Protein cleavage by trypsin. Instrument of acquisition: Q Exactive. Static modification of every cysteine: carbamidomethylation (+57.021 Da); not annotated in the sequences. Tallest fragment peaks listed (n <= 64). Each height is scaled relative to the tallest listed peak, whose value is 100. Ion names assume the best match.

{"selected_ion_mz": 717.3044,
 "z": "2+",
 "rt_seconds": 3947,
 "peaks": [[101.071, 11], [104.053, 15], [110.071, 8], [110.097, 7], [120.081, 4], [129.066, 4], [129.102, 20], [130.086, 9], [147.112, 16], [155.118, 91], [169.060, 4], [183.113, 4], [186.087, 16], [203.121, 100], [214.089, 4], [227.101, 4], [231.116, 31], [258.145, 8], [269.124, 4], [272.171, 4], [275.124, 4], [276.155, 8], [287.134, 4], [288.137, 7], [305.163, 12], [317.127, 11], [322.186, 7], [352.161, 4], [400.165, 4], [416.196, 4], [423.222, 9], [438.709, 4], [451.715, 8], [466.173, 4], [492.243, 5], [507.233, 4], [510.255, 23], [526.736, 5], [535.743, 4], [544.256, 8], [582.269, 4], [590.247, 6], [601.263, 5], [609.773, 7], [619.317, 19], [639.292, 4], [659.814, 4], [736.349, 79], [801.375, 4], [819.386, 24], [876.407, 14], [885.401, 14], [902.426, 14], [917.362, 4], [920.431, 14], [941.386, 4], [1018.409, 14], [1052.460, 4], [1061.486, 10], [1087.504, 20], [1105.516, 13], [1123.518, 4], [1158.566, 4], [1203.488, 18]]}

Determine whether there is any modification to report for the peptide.
Yes. Mods: phosphorylation on T6.

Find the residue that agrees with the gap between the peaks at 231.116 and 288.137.
The spacing of 57.021 matches glycine (G), whose residue mass is 57.021.

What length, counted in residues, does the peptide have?
12 amino acid residues.

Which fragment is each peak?
* 101.071 = imm Q
* 104.053 = imm M
* 120.081 = imm F
* 129.102 = y1-H2O
* 130.086 = y1-NH3
* 147.112 = y1
* 186.087 = internal GQ
* 203.121 = a2
* 227.101 = internal PE
* 231.116 = b2
* 258.145 = y2-H2O
* 269.124 = internal GQT-H2O
* 276.155 = y2
* 287.134 = internal GQT
* 288.137 = b3
* 317.127 = internal MGQ
* 416.196 = b4
* 423.222 = y3
* 492.243 = y4-H2O
* 510.255 = y4
* 590.247 = internal PESFE
* 639.292 = y5
* 736.349 = y6
* 819.386 = y7-H3PO4
* 917.362 = y7
* 920.431 = y8-H3PO4
* 1018.409 = y8
* 1105.516 = y10-H3PO4
* 1203.488 = y10

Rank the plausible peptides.
VMGQTT(+79.97)PESFEK
Match probability: 0.99

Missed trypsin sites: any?
No missed sites.

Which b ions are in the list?
b2, b3 and b4.